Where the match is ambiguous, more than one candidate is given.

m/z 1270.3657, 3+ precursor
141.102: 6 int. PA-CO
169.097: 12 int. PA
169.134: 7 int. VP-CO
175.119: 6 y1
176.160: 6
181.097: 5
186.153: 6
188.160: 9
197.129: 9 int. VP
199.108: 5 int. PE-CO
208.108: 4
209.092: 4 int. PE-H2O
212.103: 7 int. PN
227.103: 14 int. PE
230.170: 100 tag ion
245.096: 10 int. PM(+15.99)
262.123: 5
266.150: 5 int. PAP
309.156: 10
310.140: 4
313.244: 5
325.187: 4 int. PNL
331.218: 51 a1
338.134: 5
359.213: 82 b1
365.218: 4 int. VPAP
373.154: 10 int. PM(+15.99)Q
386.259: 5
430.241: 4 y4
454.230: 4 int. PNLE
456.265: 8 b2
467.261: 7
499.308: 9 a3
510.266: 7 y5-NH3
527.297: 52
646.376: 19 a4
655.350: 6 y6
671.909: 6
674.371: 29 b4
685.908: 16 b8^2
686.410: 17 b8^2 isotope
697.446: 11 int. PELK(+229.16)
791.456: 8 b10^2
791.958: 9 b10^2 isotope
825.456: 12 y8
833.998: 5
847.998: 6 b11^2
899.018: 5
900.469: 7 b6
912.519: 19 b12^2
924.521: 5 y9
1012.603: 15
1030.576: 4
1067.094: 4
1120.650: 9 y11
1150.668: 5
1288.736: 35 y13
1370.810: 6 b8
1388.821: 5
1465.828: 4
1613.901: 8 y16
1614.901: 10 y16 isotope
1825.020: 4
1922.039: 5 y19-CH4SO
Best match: (+229.16)-EPAFPELK(+229.16)PNLEPM(+15.99)QPEVPAPVVGLQPPASR (confidence 0.99)
Mods: a TMT 6/10/11-plex tag on the N-terminus, a TMT 6/10/11-plex tag on K8 and oxidation on M14
Error: +3.0 ppm
Share of listed intensity explained: 77%
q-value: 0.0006
Source protein: Proline-rich protein 33 (Prr33, Q8C494)
Organism: Mus musculus
Observed mass: 3808.075 Da
Order not fixed by the main ion series: A3-F4, P5-E6, L7-K8, P9-N10, P13-Q15, P16-V18, P19-A20, P21-V22, G24-L25, Q26-P27, P28-S30

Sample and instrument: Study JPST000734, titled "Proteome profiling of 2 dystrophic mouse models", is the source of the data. Organism(s): Mus musculus. Enzyme: trypsin. Mass spectrometer: Q Exactive. Fragmentation method: HCD.